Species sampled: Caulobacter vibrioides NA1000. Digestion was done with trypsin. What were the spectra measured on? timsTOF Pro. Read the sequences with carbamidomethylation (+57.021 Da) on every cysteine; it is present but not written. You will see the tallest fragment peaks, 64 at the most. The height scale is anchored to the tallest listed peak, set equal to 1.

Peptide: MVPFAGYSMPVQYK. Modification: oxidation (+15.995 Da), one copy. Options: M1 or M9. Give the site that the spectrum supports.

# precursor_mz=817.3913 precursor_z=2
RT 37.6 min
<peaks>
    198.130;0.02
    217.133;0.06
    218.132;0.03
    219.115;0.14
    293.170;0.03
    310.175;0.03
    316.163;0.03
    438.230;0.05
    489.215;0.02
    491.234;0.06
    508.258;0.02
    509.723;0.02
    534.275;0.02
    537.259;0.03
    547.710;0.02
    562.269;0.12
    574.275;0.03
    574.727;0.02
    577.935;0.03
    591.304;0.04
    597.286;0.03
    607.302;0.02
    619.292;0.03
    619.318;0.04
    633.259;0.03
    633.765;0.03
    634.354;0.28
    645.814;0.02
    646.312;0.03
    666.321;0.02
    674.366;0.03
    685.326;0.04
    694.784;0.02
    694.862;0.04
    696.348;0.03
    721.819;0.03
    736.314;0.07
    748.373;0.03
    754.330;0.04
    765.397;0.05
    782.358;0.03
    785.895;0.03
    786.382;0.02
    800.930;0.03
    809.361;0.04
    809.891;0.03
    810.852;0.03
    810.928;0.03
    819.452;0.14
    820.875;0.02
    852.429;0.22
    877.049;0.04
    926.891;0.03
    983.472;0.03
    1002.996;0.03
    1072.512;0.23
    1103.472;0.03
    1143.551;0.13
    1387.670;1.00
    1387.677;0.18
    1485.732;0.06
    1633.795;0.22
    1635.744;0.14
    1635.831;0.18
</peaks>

M1 bears the modification, and the peptide is M[Oxidation]VPFAGYSMPVQYK. y7 at 852.429, y9 at 1072.512 and y12 at 1387.670 will fit M1 but will not fit M9.

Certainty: 99%
Annotation:
219.115,a2
310.175,y2
438.230,y3
491.234,b4
534.275,a5
562.269,b5
619.292,b6
634.354,y5
645.814,y11(2+)
646.312,y11(2+)+i
685.326,y12-18(2+)
748.373,y6-17
765.397,y6
782.358,b7
852.429,y7
1072.512,y9
1143.551,y10
1387.670,y12